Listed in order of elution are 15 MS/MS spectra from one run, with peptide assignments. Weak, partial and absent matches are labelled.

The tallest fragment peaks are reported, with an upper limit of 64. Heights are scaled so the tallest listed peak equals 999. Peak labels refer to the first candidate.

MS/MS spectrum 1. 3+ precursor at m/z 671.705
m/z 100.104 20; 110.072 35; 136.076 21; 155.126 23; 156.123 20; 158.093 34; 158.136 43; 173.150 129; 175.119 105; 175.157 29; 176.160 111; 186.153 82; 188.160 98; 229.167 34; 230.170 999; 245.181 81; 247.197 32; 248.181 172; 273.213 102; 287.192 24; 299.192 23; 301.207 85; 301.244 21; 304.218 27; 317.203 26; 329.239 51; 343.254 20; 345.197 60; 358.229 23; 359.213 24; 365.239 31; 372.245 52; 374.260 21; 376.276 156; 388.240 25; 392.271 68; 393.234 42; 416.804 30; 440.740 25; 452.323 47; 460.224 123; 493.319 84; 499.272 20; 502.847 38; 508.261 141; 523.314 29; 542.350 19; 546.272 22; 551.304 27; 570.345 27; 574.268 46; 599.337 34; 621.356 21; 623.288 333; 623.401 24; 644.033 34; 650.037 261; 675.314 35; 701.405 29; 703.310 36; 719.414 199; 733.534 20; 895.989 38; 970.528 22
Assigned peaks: [(376.276, "y1"), (733.534, "y2"), (416.804, "y3(2+)"), (452.323, "y4(2+)"), (502.847, "y5(2+)"), (345.197, "b1"), (460.224, "b2"), (574.268, "b3"), (703.310, "b4"), (317.203, "a1"), (546.272, "a3"), (675.314, "a4"), (650.037, "p-CH4SO(3+)"), (230.170, "intact tag")]
Call: (tmt)-DDNEM(ox)GTTAVK(tmt)K(tmt) selected as M+1, probable, 90%
Bond coverage: 9 of 11

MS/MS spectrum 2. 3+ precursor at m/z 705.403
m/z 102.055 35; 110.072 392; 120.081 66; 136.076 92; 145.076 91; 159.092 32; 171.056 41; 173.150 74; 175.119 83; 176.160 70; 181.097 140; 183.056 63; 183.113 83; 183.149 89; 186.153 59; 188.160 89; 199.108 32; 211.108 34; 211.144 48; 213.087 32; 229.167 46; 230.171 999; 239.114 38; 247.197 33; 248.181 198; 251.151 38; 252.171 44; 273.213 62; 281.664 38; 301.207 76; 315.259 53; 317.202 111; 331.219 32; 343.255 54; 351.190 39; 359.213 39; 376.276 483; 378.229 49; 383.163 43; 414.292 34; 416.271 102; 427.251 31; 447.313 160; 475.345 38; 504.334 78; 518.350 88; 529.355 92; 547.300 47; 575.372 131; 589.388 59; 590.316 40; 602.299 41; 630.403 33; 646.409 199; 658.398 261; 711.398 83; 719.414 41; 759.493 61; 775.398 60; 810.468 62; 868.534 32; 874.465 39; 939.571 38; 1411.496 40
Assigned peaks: [(376.276, "y1"), (447.313, "y2"), (518.350, "y3"), (589.388, "y4"), (646.409, "y5"), (759.493, "y6"), (590.316, "b3"), (775.398, "b5"), (874.465, "b6"), (427.251, "b2-CH4SO"), (711.398, "b5-CH4SO"), (810.468, "b6-CH4SO"), (102.055, "imm. E"), (110.072, "imm. H"), (230.171, "intact tag")]
Call: (tmt)-M(ox)NVGQVLETHLGAAAK(tmt) selected as M+1, secure, 99%
Bond coverage: 9 of 15

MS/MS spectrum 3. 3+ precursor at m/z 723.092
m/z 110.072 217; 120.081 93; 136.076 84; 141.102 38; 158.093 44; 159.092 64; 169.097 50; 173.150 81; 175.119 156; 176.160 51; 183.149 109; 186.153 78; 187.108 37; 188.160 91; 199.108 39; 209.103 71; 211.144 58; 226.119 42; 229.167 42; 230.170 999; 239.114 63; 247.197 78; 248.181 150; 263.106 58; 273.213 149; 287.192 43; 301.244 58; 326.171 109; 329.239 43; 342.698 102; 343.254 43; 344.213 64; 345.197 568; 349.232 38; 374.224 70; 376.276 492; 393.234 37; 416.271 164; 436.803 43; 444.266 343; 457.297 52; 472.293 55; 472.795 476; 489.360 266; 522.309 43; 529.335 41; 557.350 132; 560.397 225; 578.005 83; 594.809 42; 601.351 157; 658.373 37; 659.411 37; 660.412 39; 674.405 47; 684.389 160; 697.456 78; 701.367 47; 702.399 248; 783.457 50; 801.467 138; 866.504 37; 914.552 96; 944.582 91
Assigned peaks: [(376.276, "y1"), (489.360, "y2"), (560.397, "y3"), (697.456, "y4"), (349.232, "y4(2+)"), (783.457, "y12(2+)"), (287.192, "b1"), (374.224, "b2"), (601.351, "b4"), (702.399, "b5"), (801.467, "b6"), (914.552, "b7"), (684.389, "b5-H2O"), (674.405, "a5"), (326.171, "internal PLD"), (110.072, "imm. H"), (230.170, "intact tag")]
Call: (tmt)-GSVQTVIPLDETHAIK(tmt) selected as M+1, secure, 99%
Bond coverage: 10 of 15

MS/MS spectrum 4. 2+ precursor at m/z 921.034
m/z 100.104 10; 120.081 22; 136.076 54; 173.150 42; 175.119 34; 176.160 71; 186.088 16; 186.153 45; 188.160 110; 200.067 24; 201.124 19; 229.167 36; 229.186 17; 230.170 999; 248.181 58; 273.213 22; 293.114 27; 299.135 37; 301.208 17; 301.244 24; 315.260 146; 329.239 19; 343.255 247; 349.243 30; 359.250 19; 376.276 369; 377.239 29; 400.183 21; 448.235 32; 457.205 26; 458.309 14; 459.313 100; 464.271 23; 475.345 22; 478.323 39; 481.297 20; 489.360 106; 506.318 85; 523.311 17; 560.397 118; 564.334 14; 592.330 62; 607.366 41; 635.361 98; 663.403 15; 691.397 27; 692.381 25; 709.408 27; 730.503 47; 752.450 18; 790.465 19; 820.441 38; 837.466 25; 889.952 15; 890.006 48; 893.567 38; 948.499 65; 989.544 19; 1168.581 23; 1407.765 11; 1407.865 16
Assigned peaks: [(376.276, "y1"), (489.360, "y2"), (560.397, "y3"), (730.503, "y5"), (893.567, "y6"), (343.255, "b1"), (506.318, "b2"), (635.361, "b3"), (692.381, "b4"), (820.441, "b5"), (948.499, "b6"), (1168.581, "b8"), (359.250, "y1-NH3"), (315.260, "a1"), (478.323, "a2"), (607.366, "a3"), (186.088, "internal GQ"), (293.114, "internal YE"), (136.076, "imm. Y"), (230.170, "intact tag")]
Call: (tmt)-LYEGQQYGIALK(tmt), secure, 99%
Bond coverage: 11 of 11; Peptide ends: one end was not made by the enzyme

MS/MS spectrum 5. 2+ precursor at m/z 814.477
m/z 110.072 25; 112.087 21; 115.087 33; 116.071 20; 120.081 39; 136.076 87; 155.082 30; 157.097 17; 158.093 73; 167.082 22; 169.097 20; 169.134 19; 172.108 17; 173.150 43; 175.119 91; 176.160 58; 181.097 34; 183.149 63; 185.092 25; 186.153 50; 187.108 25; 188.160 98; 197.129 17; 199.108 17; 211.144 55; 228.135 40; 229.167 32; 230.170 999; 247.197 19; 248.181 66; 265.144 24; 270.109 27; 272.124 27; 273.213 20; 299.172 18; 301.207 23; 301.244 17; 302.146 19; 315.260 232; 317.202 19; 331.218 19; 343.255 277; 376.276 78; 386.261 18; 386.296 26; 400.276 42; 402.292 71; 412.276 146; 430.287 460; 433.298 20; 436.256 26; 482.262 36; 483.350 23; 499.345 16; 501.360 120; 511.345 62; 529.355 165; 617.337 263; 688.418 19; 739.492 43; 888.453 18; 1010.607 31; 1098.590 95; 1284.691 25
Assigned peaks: [(175.119, "y1"), (617.337, "y6"), (888.453, "y9"), (1098.590, "y11"), (1284.691, "y13"), (343.255, "b1"), (430.287, "b2"), (529.355, "b3"), (739.492, "b5"), (1010.607, "b8"), (158.093, "y1-NH3"), (302.146, "y3-NH3"), (412.276, "b2-H2O"), (511.345, "b3-H2O"), (315.260, "a1"), (402.292, "a2"), (501.360, "a3"), (157.097, "internal VG"), (169.097, "internal SV-H2O"), (169.134, "internal VP-CO"), (183.149, "internal PL-CO"), (187.108, "internal SV"), (197.129, "internal VP"), (211.144, "internal PL"), (228.135, "internal VQ"), (272.124, "internal VGD"), (299.172, "internal VQA"), (482.262, "internal PLVGD"), (112.087, "imm. R-NH3"), (230.170, "intact tag")]
Call: (tmt)-ISVPLVGDVQASGR selected as M+1, favoured, 65% / something else, outside chance, 35%

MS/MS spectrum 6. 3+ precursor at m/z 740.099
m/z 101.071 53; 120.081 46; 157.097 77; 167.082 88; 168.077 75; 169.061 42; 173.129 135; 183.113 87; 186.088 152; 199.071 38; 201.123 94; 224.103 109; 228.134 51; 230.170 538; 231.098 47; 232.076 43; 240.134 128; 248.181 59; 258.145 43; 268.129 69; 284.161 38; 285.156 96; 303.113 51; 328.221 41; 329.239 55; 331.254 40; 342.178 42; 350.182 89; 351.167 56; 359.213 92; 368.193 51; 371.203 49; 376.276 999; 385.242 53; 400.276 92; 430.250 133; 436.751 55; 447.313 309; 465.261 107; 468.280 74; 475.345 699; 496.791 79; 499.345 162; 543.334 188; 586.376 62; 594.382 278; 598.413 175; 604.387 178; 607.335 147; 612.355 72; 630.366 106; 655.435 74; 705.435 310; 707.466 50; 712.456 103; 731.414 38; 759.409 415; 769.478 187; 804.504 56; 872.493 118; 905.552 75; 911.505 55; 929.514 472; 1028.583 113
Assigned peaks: [(376.276, "y1"), (475.345, "y2"), (604.387, "y3"), (705.435, "y4"), (804.504, "y5"), (905.552, "y6"), (359.213, "b1"), (430.250, "b2"), (543.334, "b3"), (630.366, "b4"), (759.409, "b5"), (872.493, "b6"), (929.514, "b7"), (1028.583, "b8"), (586.376, "y3-H2O"), (612.355, "b4-H2O"), (911.505, "b7-H2O"), (731.414, "a5"), (157.097, "internal GV"), (173.129, "internal LS-CO"), (183.113, "internal LS-H2O"), (186.088, "internal QG"), (201.123, "internal LS"), (228.134, "internal VQ"), (231.098, "internal TE"), (240.134, "internal GVT-H2O"), (258.145, "internal GVT"), (285.156, "internal GVQ"), (342.178, "internal GVQG"), (101.071, "imm. Q"), (230.170, "intact tag")]
Call: (tmt)-EALSEIGVQGVTVTEVK(tmt) selected as M+1, secure, 99%
Bond coverage: 14 of 16

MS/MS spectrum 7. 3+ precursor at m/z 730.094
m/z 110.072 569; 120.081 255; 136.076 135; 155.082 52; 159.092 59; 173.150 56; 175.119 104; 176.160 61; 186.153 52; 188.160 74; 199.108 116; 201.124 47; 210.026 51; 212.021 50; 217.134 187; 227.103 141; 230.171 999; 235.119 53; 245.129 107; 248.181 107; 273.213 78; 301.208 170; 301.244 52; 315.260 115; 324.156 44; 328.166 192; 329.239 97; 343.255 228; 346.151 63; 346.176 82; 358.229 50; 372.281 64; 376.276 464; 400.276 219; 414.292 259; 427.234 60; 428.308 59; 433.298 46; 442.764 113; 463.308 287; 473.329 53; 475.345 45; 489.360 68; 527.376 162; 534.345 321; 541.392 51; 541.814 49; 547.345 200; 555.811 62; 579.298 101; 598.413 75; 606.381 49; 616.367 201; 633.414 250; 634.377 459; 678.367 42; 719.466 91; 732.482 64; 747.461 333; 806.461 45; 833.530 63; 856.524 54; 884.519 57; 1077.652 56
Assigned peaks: [(376.276, "y1"), (463.308, "y2"), (534.345, "y3"), (633.414, "y4"), (732.482, "y5"), (833.530, "y6"), (1077.652, "y8"), (301.208, "b1"), (400.276, "b2"), (547.345, "b3"), (634.377, "b4"), (747.461, "b5"), (884.519, "b6"), (442.764, "b6(2+)"), (555.811, "b8(2+)"), (358.229, "y5-NH3(2+)"), (616.367, "b4-H2O"), (273.213, "a1"), (372.281, "a2"), (606.381, "a4"), (719.466, "a5"), (856.524, "a6"), (199.108, "internal PE-CO"), (201.124, "internal SL"), (217.134, "internal PF-CO"), (227.103, "internal PE"), (235.119, "internal HP"), (245.129, "internal PF"), (324.156, "internal PEP"), (328.166, "internal PFT-H2O"), (346.176, "internal PFT"), (110.072, "imm. H"), (120.081, "imm. F"), (230.171, "intact tag")]
Call: (tmt)-AVFSLHPEPFTVVASK(tmt) selected as M+1, secure, 99%
Bond coverage: 13 of 15

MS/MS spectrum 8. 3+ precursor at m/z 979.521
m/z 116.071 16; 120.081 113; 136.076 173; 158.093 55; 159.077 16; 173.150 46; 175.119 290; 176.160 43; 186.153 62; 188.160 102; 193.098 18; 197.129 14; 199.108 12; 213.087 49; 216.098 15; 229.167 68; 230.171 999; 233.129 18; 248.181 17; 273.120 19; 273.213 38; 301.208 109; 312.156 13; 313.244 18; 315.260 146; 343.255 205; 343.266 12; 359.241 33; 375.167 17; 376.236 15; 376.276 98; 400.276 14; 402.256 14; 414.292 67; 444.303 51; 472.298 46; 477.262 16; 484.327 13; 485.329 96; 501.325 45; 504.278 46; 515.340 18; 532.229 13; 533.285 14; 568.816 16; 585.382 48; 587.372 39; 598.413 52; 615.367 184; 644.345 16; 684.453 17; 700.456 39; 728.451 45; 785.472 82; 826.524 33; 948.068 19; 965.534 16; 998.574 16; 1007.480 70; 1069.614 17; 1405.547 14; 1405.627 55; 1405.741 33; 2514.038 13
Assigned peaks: [(175.119, "y1"), (504.278, "y4"), (1007.480, "y8"), (343.255, "b1"), (444.303, "b2"), (501.325, "b3"), (615.367, "b4"), (728.451, "b5"), (785.472, "b6"), (158.093, "y1-NH3"), (273.120, "y2-NH3"), (315.260, "a1"), (587.372, "a4"), (700.456, "a5"), (375.167, "internal PYN"), (120.081, "imm. F"), (136.076, "imm. Y"), (230.171, "intact tag")]
Call: (tmt)-ITGNIGYTNFFGGK(tmt)PYNELTDR selected as M+1, probable, 90%
Bond coverage: 9 of 21

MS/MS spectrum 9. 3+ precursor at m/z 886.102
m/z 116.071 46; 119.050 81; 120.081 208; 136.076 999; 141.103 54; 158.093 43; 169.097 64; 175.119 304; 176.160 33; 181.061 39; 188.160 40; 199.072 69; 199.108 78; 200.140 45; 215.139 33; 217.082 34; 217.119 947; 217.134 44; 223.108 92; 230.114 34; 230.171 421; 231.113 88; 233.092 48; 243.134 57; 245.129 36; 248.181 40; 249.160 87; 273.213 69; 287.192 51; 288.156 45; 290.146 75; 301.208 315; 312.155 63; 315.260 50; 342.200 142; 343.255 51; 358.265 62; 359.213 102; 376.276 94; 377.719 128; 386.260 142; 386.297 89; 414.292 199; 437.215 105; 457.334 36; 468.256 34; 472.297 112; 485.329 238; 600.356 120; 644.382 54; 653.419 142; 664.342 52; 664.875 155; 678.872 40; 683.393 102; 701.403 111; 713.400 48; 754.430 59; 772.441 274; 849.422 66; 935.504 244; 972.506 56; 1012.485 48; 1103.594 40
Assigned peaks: [(175.119, "y1"), (290.146, "y2"), (437.215, "y3"), (664.342, "y5"), (849.422, "y7"), (1012.485, "y8"), (359.213, "b1"), (472.297, "b2"), (600.356, "b3"), (701.403, "b4"), (772.441, "b5"), (935.504, "b6"), (158.093, "y1-NH3"), (683.393, "b4-H2O"), (754.430, "b5-H2O"), (120.081, "imm. F"), (136.076, "imm. Y"), (230.171, "intact tag")]
Call: (tmt)-EIQTAYLESYSEYGQNLFDR selected as M+1, secure, 99%
Bond coverage: 12 of 19

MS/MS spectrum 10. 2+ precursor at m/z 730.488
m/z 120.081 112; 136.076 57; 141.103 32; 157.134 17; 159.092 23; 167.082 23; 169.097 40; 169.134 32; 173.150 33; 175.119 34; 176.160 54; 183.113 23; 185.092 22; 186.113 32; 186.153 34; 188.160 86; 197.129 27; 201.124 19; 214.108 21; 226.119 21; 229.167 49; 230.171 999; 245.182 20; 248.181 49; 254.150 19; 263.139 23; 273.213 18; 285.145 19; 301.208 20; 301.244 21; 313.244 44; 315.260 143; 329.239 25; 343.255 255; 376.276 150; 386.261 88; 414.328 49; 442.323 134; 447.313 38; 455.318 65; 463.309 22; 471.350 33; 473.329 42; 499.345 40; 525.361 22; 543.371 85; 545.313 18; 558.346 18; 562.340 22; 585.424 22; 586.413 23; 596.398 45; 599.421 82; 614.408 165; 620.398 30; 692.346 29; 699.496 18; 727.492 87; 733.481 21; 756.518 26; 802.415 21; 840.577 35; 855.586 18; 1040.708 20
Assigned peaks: [(263.139, "y2"), (620.398, "y3"), (733.481, "y4"), (343.255, "b1"), (442.323, "b2"), (543.371, "b3"), (614.408, "b4"), (727.492, "b5"), (840.577, "b6"), (599.421, "b7(2+)"), (525.361, "b3-H2O"), (596.398, "b4-H2O"), (315.260, "a1"), (414.328, "a2"), (586.413, "a4"), (699.496, "a5"), (120.081, "imm. F"), (230.171, "intact tag")]
Call: (tmt)-LVTAIIK(tmt)PF, secure, 99%
Bond coverage: 7 of 8; Peptide ends: one end was not made by the enzyme

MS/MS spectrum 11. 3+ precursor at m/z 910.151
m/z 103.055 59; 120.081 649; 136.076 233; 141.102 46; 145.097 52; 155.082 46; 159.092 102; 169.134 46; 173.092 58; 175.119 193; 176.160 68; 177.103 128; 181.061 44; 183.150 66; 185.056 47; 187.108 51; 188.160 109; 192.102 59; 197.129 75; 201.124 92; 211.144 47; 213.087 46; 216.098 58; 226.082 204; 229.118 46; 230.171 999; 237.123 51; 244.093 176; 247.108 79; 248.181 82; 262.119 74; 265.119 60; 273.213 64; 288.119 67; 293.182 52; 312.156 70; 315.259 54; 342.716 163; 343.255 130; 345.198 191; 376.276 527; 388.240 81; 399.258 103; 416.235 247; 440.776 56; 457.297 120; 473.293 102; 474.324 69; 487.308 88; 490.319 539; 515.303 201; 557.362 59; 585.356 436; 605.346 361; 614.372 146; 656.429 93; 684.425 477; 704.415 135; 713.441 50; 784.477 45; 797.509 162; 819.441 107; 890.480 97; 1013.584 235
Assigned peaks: [(376.276, "y1"), (490.319, "y2"), (605.346, "y3"), (704.415, "y4"), (819.441, "y5"), (890.480, "y6"), (343.255, "b1"), (457.297, "b2"), (585.356, "b3"), (684.425, "b4"), (797.509, "b5"), (1013.584, "b7"), (473.293, "y2-NH3"), (315.259, "a1"), (557.362, "a3"), (656.429, "a4"), (145.097, "internal TA-CO"), (155.082, "internal TA-H2O"), (173.092, "internal TA"), (201.124, "internal DL-CO"), (216.098, "internal NE-CO"), (226.082, "internal NE-H2O"), (229.118, "internal DL"), (237.123, "internal YT-CO"), (244.093, "internal NE"), (247.108, "internal YT-H2O"), (262.119, "internal FN"), (265.119, "internal YT"), (288.119, "internal TAD"), (120.081, "imm. F"), (136.076, "imm. Y"), (230.171, "intact tag")]
Call: (tmt)-LNQVITDLGFNEYTADVDNK(tmt) selected as M+1, secure, 99%
Bond coverage: 12 of 19

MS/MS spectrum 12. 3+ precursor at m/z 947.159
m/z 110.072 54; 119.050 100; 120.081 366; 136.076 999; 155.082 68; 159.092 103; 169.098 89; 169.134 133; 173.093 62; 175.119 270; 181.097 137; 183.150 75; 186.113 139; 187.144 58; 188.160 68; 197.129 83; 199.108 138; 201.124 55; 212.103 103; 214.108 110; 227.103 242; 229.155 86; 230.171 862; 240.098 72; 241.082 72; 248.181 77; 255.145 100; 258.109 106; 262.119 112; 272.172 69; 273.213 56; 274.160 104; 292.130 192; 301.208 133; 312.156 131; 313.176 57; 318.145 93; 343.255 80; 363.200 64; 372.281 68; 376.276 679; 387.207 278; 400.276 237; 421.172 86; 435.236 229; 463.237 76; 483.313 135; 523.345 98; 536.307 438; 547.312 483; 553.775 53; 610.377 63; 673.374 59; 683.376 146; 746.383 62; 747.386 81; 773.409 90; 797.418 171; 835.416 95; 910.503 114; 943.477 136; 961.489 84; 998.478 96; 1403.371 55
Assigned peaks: [(376.276, "y1"), (536.307, "y2"), (683.376, "y3"), (797.418, "y4"), (910.503, "y5"), (301.208, "b1"), (400.276, "b2"), (547.312, "b3"), (773.409, "b5"), (961.489, "b7"), (483.313, "b3-CH4SO"), (943.477, "b7-H2O"), (273.213, "a1"), (372.281, "a2"), (155.082, "internal AT-H2O"), (173.093, "internal AT"), (199.108, "internal PE-CO"), (227.103, "internal PE"), (240.098, "internal QE-H2O"), (258.109, "internal QE"), (262.119, "internal NF"), (292.130, "internal YQ"), (421.172, "internal YQE"), (120.081, "imm. F"), (136.076, "imm. Y"), (230.171, "intact tag")]
Call: (tmt)-AVM(ox)PESTYATIYQEVINFC(cam)K(tmt) selected as M+1, secure, 99%
Bond coverage: 10 of 19

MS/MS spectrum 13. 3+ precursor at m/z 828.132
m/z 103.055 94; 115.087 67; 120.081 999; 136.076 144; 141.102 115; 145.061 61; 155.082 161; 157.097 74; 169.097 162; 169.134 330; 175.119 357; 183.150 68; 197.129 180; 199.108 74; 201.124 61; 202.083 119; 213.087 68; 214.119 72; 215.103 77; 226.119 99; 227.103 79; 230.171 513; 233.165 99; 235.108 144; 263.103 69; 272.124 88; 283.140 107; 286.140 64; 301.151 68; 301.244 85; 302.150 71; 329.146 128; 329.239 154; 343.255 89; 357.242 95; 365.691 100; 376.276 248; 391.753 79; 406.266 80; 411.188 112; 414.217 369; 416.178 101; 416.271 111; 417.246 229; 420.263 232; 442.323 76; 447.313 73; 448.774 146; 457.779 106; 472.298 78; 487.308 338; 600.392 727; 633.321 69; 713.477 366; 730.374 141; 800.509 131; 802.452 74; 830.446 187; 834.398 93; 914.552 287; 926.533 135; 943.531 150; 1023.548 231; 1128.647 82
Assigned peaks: [(175.119, "y1"), (329.239, "b1"), (416.271, "b2"), (487.308, "b3"), (600.392, "b4"), (713.477, "b5"), (800.509, "b6"), (914.552, "b8"), (1128.647, "b10"), (301.244, "a1"), (202.083, "internal SGG"), (214.119, "internal GGV"), (272.124, "internal GVD"), (301.151, "internal SGGV"), (329.146, "internal GGVD"), (120.081, "imm. F"), (230.171, "intact tag")]
Call: (tmt)-VSALLSGGVDFIAPVPPNDLDR selected as M+1, favoured, 80% / something else, outside chance, 20%

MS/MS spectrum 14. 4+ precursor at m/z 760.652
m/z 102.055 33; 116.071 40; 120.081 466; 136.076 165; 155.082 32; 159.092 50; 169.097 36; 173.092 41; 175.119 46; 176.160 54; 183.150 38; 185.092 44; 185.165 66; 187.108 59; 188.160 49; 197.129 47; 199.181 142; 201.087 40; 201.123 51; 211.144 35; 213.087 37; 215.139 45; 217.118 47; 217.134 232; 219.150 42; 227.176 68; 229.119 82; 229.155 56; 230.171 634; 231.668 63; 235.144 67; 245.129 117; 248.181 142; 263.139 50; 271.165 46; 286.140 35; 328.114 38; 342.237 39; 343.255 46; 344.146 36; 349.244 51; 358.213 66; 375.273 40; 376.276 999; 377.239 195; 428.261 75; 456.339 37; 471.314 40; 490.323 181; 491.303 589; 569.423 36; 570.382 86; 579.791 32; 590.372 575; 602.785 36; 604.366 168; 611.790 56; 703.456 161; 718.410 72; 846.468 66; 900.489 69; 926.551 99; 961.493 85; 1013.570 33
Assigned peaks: [(376.276, "y1"), (491.303, "y2"), (590.372, "y3"), (703.456, "y4"), (377.239, "b1"), (490.323, "b2"), (604.366, "b3"), (718.410, "b4"), (846.468, "b5"), (961.493, "b6"), (349.244, "a1"), (173.092, "internal AE-CO"), (185.092, "internal DP-CO"), (199.181, "internal IL-CO"), (201.087, "internal AE"), (213.087, "internal DP"), (227.176, "internal IL"), (102.055, "imm. E"), (120.081, "imm. F"), (136.076, "imm. Y"), (230.171, "intact tag")]
Call: (tmt)-FINNQDNMSAELEDPYILLVDK(tmt), probable, 90%
Bond coverage: 10 of 21; Peptide ends: one end was not made by the enzyme

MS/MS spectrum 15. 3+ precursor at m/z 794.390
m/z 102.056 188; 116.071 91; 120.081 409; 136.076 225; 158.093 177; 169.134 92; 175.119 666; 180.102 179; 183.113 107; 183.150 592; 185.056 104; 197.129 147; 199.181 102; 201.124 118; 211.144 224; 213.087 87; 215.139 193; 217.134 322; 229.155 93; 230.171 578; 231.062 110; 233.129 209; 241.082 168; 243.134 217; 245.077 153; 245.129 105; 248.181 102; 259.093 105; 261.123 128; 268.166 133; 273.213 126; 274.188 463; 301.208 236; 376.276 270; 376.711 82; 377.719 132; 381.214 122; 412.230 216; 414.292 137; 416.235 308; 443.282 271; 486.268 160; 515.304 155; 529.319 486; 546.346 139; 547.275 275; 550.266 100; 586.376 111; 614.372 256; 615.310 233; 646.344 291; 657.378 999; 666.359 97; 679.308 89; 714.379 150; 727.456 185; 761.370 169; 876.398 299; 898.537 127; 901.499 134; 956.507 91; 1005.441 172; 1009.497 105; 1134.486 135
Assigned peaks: [(175.119, "y1"), (274.188, "y2"), (550.266, "y4"), (679.308, "y5"), (301.208, "b1"), (416.235, "b2"), (547.275, "b3"), (646.344, "b4"), (761.370, "b5"), (876.398, "b6"), (1005.441, "b7"), (1134.486, "b8"), (158.093, "y1-NH3"), (486.268, "y4-CH4SO"), (615.310, "y5-CH4SO"), (714.379, "y6-CH4SO"), (956.507, "y8-CH4SO"), (273.213, "a1"), (102.056, "imm. E"), (230.171, "intact tag")]
Call: (tmt)-ADMVDDEELLELVEM(ox)EVR selected as M+1, secure, 99%
Bond coverage: 12 of 17

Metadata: The proteins underwent trypsin digestion. These are HCD spectra acquired on Q Exactive HF.